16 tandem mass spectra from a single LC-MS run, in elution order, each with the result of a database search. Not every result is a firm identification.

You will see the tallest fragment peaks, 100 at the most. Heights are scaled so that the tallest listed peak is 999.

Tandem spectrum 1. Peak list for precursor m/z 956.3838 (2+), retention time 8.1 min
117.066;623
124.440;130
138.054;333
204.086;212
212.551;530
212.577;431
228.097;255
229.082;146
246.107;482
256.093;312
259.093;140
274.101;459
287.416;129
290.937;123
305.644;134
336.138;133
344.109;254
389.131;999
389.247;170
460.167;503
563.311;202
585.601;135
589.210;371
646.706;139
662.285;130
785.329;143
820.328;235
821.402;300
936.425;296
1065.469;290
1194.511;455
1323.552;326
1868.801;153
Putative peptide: [Carbamidomethyl]-SEDAEEEEDEESSNKK (prob. 75%)
What each peak is: 389.247 = y3, 563.311 = y5, 821.402 = y7, 936.425 = y8, 1065.469 = y9, 1194.511 = y10, 1323.552 = y11, 662.285 = y11^2+, 274.101 = b2, 389.131 = b3, 460.167 = b4, 589.210 = b5, 256.093 = b2-H2O, 117.066 = a1, 246.107 = a2, 259.093 = internal EE

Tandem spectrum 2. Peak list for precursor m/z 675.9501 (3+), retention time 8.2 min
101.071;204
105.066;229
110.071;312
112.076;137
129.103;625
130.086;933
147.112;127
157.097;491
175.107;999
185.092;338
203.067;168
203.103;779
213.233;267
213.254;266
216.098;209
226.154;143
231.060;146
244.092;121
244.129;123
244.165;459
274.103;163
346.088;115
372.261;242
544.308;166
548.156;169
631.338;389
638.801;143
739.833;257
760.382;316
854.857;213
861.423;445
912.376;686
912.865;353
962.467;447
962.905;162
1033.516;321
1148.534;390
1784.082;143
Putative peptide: TTDDDSDQDATTESGDKPK (prob. 99%)
Molecular formula: C78H124N22O41
Error: -0.5 ppm
Taxon: Saccharomyces cerevisiae
What each peak is: 147.112 = y1, 244.165 = y2, 372.261 = y3, 544.308 = y5, 631.338 = y6, 760.382 = y7, 861.423 = y8, 962.467 = y9, 1033.516 = y10, 1148.534 = y11, 638.801 = y12^2+, 739.833 = y14^2+, 854.857 = y16^2+, 912.376 = y17^2+, 962.905 = y18^2+, 203.103 = b2, 129.103 = y1-H2O, 130.086 = y1-NH3, 226.154 = y2-H2O, 185.092 = b2-H2O, 175.107 = a2, 203.067 = internal DS, 216.098 = internal DQ-CO, 231.060 = internal DD, 244.092 = internal DQ, 244.129 = internal DK, 274.103 = internal ESG, 346.088 = internal DDD, 101.071 = Q immonium

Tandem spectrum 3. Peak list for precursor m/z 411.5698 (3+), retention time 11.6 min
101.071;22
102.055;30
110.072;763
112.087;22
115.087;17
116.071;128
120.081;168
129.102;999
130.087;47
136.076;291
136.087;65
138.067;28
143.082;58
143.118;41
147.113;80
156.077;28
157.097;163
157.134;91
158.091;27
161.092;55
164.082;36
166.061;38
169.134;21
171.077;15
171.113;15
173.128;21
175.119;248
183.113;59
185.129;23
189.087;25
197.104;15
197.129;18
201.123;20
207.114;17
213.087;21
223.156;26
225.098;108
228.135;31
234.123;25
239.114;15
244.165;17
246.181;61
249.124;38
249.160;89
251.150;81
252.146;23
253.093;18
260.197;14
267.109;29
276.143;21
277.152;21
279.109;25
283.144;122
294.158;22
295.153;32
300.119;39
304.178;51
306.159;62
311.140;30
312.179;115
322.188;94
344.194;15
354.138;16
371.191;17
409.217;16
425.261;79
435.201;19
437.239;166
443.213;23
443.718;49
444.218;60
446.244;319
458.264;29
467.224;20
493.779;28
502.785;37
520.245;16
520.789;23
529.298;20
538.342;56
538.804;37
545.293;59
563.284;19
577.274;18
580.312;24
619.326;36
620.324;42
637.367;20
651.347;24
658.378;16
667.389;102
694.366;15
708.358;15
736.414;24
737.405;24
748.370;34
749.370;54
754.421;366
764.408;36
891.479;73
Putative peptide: GVALHSELIHR selected as M+1 (prob. 99%)
Molecular formula: C54H90N18O15
Taxon: Saccharomyces cerevisiae
What each peak is: 175.119 = y1, 312.179 = y2, 425.261 = y3, 538.342 = y4, 667.389 = y5, 754.421 = y6, 891.479 = y7, 446.244 = y7^2+, 502.785 = y8^2+, 157.097 = b2, 228.135 = b3, 529.298 = b10^2+, 158.091 = y1-NH3, 295.153 = y2-NH3, 736.414 = y6-H2O, 437.239 = y7-H2O^2+, 493.779 = y8-H2O^2+, 129.102 = a2, 143.118 = internal VA-CO, 157.134 = internal AL-CO, 171.113 = internal VA, 185.129 = internal AL, 197.104 = internal HS-CO, 223.156 = internal LH-CO, 225.098 = internal HS, 251.150 = internal LH, 322.188 = internal ALH, 409.217 = internal ALHS, 467.224 = internal LHSE, 102.055 = E immonium, 110.072 = H immonium, 112.087 = R-NH3 immonium

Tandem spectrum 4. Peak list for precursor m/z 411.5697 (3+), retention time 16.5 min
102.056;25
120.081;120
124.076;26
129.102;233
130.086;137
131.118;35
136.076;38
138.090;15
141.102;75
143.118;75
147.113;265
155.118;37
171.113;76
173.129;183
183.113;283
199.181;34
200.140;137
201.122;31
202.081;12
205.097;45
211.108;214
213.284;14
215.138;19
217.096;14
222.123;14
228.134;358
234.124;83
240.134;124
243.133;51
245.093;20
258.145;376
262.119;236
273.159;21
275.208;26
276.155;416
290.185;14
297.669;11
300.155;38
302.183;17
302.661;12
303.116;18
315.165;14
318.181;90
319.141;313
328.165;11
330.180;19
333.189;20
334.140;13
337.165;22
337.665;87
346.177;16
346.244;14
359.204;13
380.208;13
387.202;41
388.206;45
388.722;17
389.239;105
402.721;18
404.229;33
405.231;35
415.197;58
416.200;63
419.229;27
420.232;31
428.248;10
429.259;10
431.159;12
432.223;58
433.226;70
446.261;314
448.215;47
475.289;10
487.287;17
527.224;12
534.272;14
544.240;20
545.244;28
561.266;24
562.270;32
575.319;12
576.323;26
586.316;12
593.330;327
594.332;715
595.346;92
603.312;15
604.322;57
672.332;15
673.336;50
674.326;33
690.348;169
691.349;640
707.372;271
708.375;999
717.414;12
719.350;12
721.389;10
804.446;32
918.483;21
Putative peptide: no peptide assigned

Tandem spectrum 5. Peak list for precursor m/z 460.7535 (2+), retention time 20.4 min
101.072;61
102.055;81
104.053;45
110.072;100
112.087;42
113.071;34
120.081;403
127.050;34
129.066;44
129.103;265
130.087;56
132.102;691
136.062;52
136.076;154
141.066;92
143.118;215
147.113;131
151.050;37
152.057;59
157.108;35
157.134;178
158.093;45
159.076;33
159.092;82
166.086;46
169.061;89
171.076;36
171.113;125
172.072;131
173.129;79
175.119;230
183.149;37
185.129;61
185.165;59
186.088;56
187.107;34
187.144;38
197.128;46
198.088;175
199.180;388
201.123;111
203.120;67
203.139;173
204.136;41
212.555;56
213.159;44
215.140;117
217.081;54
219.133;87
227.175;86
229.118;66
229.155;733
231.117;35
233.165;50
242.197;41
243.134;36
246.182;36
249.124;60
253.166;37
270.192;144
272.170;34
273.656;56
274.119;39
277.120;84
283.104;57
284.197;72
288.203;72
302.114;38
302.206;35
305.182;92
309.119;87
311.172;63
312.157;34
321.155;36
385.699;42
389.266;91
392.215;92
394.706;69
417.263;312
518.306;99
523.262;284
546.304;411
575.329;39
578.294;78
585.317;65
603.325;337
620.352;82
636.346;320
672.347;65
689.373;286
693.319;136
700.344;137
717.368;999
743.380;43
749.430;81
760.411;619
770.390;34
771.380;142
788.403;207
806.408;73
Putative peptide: LLDWSTGK selected as M+1 (prob. 90%)
Molecular formula: C42H66N10O13
Taxon: Saccharomyces cerevisiae
What each peak is: 147.113 = y1, 204.136 = y2, 305.182 = y3, 392.215 = y4, 578.294 = y5, 693.319 = y6, 806.408 = y7, 227.175 = b2, 129.103 = y1-H2O, 130.087 = y1-NH3, 187.107 = y2-NH3, 199.180 = a2, 159.092 = W immonium

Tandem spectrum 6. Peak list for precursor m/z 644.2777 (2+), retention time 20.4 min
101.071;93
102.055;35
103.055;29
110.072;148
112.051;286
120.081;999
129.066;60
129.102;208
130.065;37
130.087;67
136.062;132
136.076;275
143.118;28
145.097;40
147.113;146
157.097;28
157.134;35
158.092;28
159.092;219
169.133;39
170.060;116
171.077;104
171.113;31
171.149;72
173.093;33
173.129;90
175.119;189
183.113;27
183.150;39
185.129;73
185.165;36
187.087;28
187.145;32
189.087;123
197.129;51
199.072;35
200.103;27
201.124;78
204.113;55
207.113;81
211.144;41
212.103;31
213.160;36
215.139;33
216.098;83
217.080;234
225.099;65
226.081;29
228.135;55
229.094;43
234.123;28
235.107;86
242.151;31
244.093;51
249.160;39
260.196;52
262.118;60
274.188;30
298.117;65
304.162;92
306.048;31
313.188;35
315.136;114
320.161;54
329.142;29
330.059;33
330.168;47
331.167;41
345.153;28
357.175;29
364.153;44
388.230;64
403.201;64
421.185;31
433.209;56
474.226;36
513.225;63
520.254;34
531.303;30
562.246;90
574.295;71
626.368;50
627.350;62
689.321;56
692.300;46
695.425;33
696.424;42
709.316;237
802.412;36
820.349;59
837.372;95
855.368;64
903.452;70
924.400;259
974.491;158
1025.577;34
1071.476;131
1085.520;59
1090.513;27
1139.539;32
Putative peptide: TDFSQFEEER (prob. 99%)
Molecular formula: C55H78N14O22
Error: -0.5 ppm
Taxon: Saccharomyces cerevisiae
What each peak is: 175.119 = y1, 304.162 = y2, 433.209 = y3, 562.246 = y4, 709.316 = y5, 837.372 = y6, 924.400 = y7, 1071.476 = y8, 217.080 = b2, 364.153 = b3, 855.368 = b7, 158.092 = y1-NH3, 692.300 = y5-NH3, 820.349 = y6-NH3, 199.072 = b2-H2O, 189.087 = a2, 101.071 = Q immonium, 102.055 = E immonium, 120.081 = F immonium

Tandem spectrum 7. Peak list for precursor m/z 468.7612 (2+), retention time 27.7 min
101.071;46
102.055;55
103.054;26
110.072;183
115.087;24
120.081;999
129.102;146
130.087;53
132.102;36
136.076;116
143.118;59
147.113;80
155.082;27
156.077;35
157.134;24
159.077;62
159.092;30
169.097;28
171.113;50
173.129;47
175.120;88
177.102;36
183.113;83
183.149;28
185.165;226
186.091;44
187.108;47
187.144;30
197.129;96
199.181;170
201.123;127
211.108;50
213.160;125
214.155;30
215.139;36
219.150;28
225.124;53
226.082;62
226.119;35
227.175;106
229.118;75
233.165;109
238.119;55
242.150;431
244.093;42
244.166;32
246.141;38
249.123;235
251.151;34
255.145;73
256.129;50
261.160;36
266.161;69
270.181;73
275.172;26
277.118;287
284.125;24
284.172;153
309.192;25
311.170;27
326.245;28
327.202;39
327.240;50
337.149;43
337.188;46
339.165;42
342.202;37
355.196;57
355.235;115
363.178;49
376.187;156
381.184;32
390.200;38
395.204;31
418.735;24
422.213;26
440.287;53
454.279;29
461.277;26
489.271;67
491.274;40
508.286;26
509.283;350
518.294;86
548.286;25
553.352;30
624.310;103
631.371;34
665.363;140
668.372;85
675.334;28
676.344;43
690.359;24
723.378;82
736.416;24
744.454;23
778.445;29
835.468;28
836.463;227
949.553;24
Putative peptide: TGLFTLER (prob. 75%)
What each peak is: 175.120 = y1, 518.294 = y4, 665.363 = y5, 778.445 = y6, 835.468 = y7, 159.077 = b2, 244.166 = a3, 102.055 = E immonium, 120.081 = F immonium

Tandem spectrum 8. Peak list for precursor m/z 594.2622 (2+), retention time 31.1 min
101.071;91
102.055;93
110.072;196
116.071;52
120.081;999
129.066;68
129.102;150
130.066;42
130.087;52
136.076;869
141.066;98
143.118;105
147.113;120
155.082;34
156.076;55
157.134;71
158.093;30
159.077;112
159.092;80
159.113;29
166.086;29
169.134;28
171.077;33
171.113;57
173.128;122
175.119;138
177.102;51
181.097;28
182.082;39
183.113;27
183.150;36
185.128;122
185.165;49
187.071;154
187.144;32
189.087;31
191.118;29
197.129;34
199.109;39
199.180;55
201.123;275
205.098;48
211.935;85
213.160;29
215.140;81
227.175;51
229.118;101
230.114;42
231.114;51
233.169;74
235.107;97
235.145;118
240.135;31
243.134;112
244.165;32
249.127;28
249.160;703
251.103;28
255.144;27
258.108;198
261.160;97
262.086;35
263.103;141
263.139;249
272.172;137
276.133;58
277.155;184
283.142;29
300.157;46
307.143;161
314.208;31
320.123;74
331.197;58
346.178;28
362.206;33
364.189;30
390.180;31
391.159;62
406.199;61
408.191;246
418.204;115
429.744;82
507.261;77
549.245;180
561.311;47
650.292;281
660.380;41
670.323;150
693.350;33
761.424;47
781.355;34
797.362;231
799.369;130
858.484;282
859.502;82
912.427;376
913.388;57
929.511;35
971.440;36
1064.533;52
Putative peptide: AGFDFTMGGER (prob. 95%)
Molecular formula: C51H74N14O17S
Error: +1.8 ppm
Taxon: Saccharomyces cerevisiae
What each peak is: 175.119 = y1, 418.204 = y4, 549.245 = y5, 650.292 = y6, 797.362 = y7, 129.066 = b2, 276.133 = b3, 391.159 = b4, 158.093 = y1-NH3, 390.180 = y7-H2O^2+, 101.071 = a2, 320.123 = internal GFD, 102.055 = E immonium, 120.081 = F immonium

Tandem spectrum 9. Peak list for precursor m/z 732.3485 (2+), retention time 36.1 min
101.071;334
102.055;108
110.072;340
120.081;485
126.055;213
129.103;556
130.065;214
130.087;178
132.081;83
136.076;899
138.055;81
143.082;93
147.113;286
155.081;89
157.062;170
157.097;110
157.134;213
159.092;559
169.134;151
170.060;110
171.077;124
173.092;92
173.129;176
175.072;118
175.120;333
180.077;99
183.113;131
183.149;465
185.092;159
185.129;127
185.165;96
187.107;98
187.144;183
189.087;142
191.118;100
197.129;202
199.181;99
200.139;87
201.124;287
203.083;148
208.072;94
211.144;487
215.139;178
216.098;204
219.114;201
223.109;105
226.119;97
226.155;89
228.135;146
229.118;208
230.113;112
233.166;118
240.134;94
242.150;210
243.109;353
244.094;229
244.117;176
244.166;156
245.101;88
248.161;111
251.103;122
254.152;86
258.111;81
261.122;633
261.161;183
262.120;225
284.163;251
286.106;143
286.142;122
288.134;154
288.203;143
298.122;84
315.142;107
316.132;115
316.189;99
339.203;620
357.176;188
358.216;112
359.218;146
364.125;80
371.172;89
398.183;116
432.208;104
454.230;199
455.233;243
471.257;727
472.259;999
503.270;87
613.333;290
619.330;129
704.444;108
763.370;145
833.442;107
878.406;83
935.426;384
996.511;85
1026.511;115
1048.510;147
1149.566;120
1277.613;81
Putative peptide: WGATIGDQSMELR (prob. 90%)
Molecular formula: C62H98N18O21S
Error: -3.4 ppm
Taxon: Saccharomyces cerevisiae
What each peak is: 175.120 = y1, 288.203 = y2, 763.370 = y6, 878.406 = y7, 935.426 = y8, 1048.510 = y9, 1149.566 = y10, 1277.613 = y12, 315.142 = b3, 398.183 = b4-H2O, 101.071 = Q immonium, 102.055 = E immonium, 159.092 = W immonium

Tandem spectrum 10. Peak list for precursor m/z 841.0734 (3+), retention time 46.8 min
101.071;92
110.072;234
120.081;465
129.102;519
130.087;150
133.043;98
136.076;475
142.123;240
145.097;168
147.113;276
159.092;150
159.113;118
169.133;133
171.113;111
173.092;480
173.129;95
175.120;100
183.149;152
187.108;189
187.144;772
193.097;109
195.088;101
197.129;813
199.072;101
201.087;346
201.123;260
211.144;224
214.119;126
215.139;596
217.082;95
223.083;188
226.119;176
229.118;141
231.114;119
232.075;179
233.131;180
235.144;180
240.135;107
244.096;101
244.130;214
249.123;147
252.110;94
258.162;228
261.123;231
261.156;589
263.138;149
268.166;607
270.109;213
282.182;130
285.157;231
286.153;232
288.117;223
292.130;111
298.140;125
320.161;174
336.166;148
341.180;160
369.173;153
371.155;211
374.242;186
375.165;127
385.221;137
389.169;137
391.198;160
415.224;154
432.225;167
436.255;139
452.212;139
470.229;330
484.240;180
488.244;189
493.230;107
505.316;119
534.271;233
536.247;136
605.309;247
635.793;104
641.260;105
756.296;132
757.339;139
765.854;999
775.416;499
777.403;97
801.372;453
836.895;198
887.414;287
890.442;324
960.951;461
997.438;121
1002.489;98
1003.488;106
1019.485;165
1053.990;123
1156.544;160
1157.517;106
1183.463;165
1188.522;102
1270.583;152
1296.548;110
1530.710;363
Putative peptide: ITAESVFTAAPYNHEN[Deamidated]GIAC[Carbamidomethyl]INK (prob. 99%)
Molecular formula: C110H169N29O37S
Error: +1.1 ppm
Taxon: Saccharomyces cerevisiae
What each peak is: 147.113 = y1, 261.156 = y2, 374.242 = y3, 534.271 = y4, 605.309 = y5, 775.416 = y7, 890.442 = y8, 1019.485 = y9, 1156.544 = y10, 1270.583 = y11, 635.793 = y11^2+, 1530.710 = y13, 765.854 = y13^2+, 801.372 = y14^2+, 836.895 = y15^2+, 887.414 = y16^2+, 960.951 = y17^2+, 1053.990 = y19^2+, 215.139 = b2, 415.224 = b4, 129.102 = y1-H2O, 130.087 = y1-NH3, 244.130 = y2-NH3, 757.339 = y13-NH3^2+, 197.129 = b2-H2O, 268.166 = b3-H2O, 484.240 = b5-H2O, 187.144 = a2, 145.097 = internal TA-CO, 159.113 = internal SV-CO, 171.113 = internal GI, 173.092 = internal TA, 187.108 = internal SV, 199.072 = internal ES-H2O, 201.087 = internal AE, 217.082 = internal ES, 231.114 = internal FT-H2O, 232.075 = internal AC[Carbamidomethyl], 233.131 = internal PY-CO, 240.135 = internal AAP, 249.123 = internal FT, 252.110 = internal NH, 261.123 = internal PY, 320.161 = internal FTA, 341.180 = internal TAAP, 375.165 = internal PYN, 389.169 = internal TAES, 391.198 = internal FTAA, 756.296 = internal PYNHEN[Deamidated], 110.072 = H immonium, 120.081 = F immonium, 133.043 = C(cam) immonium, 136.076 = Y immonium

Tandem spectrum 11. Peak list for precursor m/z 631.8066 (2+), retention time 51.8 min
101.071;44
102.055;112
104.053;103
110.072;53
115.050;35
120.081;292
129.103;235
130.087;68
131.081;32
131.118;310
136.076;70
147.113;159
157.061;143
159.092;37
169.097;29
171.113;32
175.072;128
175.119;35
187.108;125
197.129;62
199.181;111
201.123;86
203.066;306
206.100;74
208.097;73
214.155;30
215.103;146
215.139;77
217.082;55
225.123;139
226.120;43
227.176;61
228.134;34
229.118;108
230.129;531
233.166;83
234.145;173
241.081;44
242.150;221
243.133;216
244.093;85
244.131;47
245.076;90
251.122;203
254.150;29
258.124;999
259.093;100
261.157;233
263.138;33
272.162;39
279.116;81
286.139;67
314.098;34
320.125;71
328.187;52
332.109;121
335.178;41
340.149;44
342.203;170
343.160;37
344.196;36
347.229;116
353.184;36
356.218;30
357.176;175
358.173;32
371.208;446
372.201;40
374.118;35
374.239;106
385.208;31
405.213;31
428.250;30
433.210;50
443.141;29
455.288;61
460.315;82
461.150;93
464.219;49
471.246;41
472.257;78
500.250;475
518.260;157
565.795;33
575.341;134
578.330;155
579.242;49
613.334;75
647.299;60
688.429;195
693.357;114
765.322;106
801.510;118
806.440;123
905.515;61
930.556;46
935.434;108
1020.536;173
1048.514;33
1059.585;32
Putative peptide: VDLGIWDEGMK (prob. 90%)
Molecular formula: C56H87N13O18S
Error: -2.1 ppm
Taxon: Saccharomyces cerevisiae
What each peak is: 147.113 = y1, 335.178 = y3, 464.219 = y4, 579.242 = y5, 765.322 = y6, 935.434 = y8, 1048.514 = y9, 215.103 = b2, 328.187 = b3, 385.208 = b4, 129.103 = y1-H2O, 130.087 = y1-NH3, 187.108 = a2, 102.055 = E immonium, 104.053 = M immonium, 159.092 = W immonium

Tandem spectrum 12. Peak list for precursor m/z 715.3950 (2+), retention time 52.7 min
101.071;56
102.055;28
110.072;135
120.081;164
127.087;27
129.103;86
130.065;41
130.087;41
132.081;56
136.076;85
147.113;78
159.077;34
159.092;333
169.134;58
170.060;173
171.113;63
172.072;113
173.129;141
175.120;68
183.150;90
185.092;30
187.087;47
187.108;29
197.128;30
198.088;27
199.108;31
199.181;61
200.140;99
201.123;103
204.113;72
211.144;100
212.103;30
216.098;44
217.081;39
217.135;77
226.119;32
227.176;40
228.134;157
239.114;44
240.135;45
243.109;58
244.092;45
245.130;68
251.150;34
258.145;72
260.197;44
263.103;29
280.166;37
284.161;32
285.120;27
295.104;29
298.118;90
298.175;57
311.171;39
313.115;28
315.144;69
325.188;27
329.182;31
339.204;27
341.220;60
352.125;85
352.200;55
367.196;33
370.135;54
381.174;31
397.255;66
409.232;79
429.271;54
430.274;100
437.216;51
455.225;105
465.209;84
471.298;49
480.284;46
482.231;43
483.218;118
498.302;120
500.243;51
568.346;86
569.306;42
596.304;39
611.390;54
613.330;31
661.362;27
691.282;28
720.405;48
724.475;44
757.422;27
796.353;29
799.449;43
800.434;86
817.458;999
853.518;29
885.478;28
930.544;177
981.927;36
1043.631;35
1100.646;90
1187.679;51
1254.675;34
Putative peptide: GNASGLIPPFSITR (prob. 98%)
Molecular formula: C64H104N18O19
Error: +2.1 ppm
Taxon: Saccharomyces cerevisiae
What each peak is: 175.120 = y1, 720.405 = y6, 817.458 = y7, 409.232 = y7^2+, 930.544 = y8, 1043.631 = y9, 1100.646 = y10, 1187.679 = y11, 172.072 = b2, 243.109 = b3, 500.243 = b6, 613.330 = b7, 799.449 = y7-H2O, 800.434 = y7-NH3, 313.115 = b4-NH3, 370.135 = b5-NH3, 482.231 = b6-H2O, 483.218 = b6-NH3, 596.304 = b7-NH3, 198.088 = internal ASG-H2O, 216.098 = internal ASG, 240.135 = internal SGL-H2O, 258.145 = internal SGL, 329.182 = internal ASGL, 120.081 = F immonium

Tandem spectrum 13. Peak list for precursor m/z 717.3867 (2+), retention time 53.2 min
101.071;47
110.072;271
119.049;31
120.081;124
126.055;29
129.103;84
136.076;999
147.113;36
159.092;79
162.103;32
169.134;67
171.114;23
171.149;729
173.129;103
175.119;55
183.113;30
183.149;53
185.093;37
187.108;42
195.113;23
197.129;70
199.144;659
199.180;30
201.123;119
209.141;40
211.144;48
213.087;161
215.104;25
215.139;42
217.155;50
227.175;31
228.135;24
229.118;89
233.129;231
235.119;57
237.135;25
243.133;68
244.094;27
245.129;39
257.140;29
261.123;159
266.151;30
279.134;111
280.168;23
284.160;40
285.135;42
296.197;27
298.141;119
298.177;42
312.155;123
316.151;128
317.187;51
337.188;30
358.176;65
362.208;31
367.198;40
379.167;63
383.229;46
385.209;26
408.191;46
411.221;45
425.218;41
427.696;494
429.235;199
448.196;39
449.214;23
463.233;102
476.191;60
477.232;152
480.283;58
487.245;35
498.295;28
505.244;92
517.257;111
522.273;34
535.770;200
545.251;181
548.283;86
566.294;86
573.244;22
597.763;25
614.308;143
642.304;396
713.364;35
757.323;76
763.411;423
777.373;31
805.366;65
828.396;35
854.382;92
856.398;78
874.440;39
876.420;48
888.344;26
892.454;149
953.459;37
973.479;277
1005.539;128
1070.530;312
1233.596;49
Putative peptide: LDSLLEPSTFVGR (prob. 99%)
Molecular formula: C64H104N16O21
Error: +1.8 ppm
Taxon: Saccharomyces cerevisiae
What each peak is: 175.119 = y1, 763.411 = y7, 892.454 = y8, 1005.539 = y9, 229.118 = b2, 316.151 = b3, 429.235 = b4, 874.440 = y8-H2O, 298.141 = b3-H2O, 411.221 = b4-H2O, 201.123 = a2, 120.081 = F immonium

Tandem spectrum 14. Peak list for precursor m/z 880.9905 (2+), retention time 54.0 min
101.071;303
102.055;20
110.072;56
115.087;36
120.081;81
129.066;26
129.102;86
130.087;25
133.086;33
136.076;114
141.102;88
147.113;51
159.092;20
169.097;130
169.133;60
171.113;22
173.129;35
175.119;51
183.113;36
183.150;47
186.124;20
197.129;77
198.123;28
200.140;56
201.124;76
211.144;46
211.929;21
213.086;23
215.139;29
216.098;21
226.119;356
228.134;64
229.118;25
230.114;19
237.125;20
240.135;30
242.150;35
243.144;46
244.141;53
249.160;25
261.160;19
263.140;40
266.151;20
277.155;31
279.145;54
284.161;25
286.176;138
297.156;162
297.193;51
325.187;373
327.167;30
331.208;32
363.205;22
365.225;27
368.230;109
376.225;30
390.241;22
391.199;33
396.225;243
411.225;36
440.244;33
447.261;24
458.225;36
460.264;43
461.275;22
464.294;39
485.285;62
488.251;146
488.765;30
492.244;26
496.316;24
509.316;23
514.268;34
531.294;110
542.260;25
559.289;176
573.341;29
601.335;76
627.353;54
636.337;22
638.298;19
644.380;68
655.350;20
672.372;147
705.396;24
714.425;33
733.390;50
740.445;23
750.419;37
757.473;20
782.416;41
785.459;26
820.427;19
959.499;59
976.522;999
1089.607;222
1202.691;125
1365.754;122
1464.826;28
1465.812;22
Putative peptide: APQVYILPPPAEQLS[Dehydrated]R (prob. 90%)
Molecular formula: C82H129N21O22
Error: +2.5 ppm
What each peak is: 175.119 = y1, 244.141 = y2, 485.285 = y4, 782.416 = y7, 976.522 = y9, 488.765 = y9^2+, 1089.607 = y10, 1202.691 = y11, 1365.754 = y12, 1464.826 = y13, 169.097 = b2, 297.156 = b3, 396.225 = b4, 559.289 = b5, 672.372 = b6, 785.459 = b7, 959.499 = y9-NH3, 279.145 = b3-H2O, 542.260 = b5-NH3, 655.350 = b6-NH3, 141.102 = a2, 368.230 = a4, 531.294 = a5, 644.380 = a6, 183.113 = internal LS[Dehydrated], 183.150 = internal LP-CO, 198.123 = internal PQ-CO, 200.140 = internal QV-CO, 211.144 = internal LP, 226.119 = internal PQ, 228.134 = internal QV, 242.150 = internal QL, 249.160 = internal YI-CO, 263.140 = internal VY, 266.151 = internal PPA, 277.155 = internal YI, 325.187 = internal PQV, 363.205 = internal PPPA, 376.225 = internal VYI, 390.241 = internal YIL, 391.199 = internal QVY, 488.251 = internal PQVY, 492.244 = internal PPPAE, 601.335 = internal PQVYI, 636.337 = internal PPAEQL, 714.425 = internal PQVYIL, 101.071 = Q immonium, 102.055 = E immonium, 136.076 = Y immonium

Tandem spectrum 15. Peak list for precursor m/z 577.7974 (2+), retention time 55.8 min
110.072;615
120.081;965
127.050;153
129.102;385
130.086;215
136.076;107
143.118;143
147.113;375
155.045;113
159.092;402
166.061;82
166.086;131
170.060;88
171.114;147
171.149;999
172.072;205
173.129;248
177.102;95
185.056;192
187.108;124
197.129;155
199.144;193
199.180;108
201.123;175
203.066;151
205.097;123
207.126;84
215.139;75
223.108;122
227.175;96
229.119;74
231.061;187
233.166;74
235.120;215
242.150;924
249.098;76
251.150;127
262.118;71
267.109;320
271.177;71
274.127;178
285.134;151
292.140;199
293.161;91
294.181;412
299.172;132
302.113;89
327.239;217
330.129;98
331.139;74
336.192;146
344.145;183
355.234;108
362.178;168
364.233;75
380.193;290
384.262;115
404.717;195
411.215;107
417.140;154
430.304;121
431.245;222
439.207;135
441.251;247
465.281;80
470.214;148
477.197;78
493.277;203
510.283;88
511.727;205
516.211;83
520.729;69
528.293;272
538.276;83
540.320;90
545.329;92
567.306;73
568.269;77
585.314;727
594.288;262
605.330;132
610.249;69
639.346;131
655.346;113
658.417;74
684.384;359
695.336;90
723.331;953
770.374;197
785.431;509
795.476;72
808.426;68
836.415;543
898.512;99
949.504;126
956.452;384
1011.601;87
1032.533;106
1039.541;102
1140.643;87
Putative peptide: VVWDDVFFK (prob. 98%)
Molecular formula: C58H79N11O14
Error: -0.5 ppm
Taxon: Saccharomyces cerevisiae
What each peak is: 147.113 = y1, 294.181 = y2, 441.251 = y3, 540.320 = y4, 655.346 = y5, 770.374 = y6, 956.452 = y7, 199.144 = b2, 129.102 = y1-H2O, 130.086 = y1-NH3, 470.214 = y7-NH3^2+, 171.149 = a2, 330.129 = internal DDV, 417.140 = internal WDD, 477.197 = internal DDVF, 516.211 = internal VWDD, 120.081 = F immonium, 159.092 = W immonium

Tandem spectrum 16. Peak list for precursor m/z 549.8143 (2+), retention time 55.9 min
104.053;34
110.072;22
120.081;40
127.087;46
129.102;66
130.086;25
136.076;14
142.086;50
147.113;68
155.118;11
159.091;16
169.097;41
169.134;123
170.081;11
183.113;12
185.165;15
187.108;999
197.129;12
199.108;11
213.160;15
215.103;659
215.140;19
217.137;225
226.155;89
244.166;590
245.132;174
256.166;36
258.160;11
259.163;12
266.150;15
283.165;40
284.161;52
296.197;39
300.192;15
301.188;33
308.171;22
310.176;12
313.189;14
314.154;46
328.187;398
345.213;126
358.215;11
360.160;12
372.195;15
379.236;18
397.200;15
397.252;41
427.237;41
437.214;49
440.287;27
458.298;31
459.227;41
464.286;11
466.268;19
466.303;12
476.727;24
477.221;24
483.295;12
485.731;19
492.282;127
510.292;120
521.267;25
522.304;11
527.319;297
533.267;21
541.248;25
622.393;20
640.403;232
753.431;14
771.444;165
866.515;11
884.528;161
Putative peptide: DVLMIS[Dehydrated]LTPK (prob. 90%)
Molecular formula: C50H87N11O14S
Error: -1.3 ppm
What each peak is: 147.113 = y1, 244.166 = y2, 345.213 = y3, 458.298 = y4, 527.319 = y5, 640.403 = y6, 771.444 = y7, 884.528 = y8, 215.103 = b2, 328.187 = b3, 459.227 = b4, 129.102 = y1-H2O, 130.086 = y1-NH3, 226.155 = y2-H2O, 440.287 = y4-H2O, 510.292 = y5-NH3, 622.393 = y6-H2O, 753.431 = y7-H2O, 866.515 = y8-H2O, 483.295 = y9-H2O^2+, 310.176 = b3-H2O, 187.108 = a2, 300.192 = a3, 155.118 = internal IS[Dehydrated]-CO, 183.113 = internal IS[Dehydrated], 185.165 = internal VL-CO, 197.129 = internal LT-H2O, 199.108 = internal TP, 213.160 = internal VL, 215.140 = internal LT, 217.137 = internal LM-CO, 245.132 = internal LM, 266.150 = internal S[Dehydrated]LT-H2O, 284.161 = internal S[Dehydrated]LT, 296.197 = internal IS[Dehydrated]L, 314.154 = internal MIS[Dehydrated], 358.215 = internal LMI, 427.237 = internal LMIS[Dehydrated], 104.053 = M immonium

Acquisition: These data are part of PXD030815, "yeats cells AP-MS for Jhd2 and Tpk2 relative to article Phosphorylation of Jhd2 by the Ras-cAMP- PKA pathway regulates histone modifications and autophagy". Source species: Saccharomyces cerevisiae. Recorded for this sample: material: affinity-purified protein complexes from cell lysate; medium: YPD rich medium; time: grown to OD600 1.0; extract: anti-FLAG or IgG bead affinity purification, on-bead trypsin digest. enzyme=trypsin. Fragmentation was carried out by HCD, with Q Exactive HF as the instrument.